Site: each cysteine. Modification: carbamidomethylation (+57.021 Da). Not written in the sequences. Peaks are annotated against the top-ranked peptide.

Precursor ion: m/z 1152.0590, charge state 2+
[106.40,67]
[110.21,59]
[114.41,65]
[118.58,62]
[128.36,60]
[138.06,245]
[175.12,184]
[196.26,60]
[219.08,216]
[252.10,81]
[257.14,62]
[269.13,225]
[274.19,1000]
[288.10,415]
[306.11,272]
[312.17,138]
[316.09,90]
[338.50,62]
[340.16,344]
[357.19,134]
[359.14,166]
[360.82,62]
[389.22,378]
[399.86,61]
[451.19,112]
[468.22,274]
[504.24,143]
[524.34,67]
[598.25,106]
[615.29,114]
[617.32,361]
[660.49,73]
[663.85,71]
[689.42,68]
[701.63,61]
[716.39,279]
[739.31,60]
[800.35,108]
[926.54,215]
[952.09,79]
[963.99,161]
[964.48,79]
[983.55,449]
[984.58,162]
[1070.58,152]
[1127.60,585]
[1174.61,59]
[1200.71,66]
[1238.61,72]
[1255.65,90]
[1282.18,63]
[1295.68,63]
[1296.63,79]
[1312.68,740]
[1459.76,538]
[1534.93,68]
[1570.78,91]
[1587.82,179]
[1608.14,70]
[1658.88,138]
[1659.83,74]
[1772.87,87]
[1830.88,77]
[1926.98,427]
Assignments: 175.12 is y1, 219.08 is b2, 269.13 is internal PGN, 274.19 is y2, 288.10 is b3-H2O, 306.11 is b3, 340.16 is internal APGN, 359.14 is b4-H2O, 389.22 is y3, 468.22 is internal PGNAQ, 504.24 is y4, 615.29 is internal PGNAQF, 617.32 is y5, 716.39 is y6, 926.54 is y8, 963.99 is y19++, 983.55 is y9, 1070.58 is y10, 1127.60 is y11, 1255.65 is y12, 1295.68 is y13-NH3, 1312.68 is y13, 1459.76 is y14, 1570.78 is y15-NH3, 1587.82 is y15, 1772.87 is y17, 1926.98 is y19
Candidates, best first:
1) AM[Oxidation]SAPGNAQFGQGSGPIVLDDVR (confidence 0.99)
Calculated mass: 2302.1012 Da; Precursor mass error: +1.0 ppm; Bond coverage: 18 of 22; Source protein: Scavenger receptor cysteine-rich domain-containing protein DMBT1 (DMBT1, Q9UGM3); Species: Homo sapiens; Neutral mass: 2302.103 Da

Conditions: The sample was taken from Homo sapiens. Fragmented by HCD.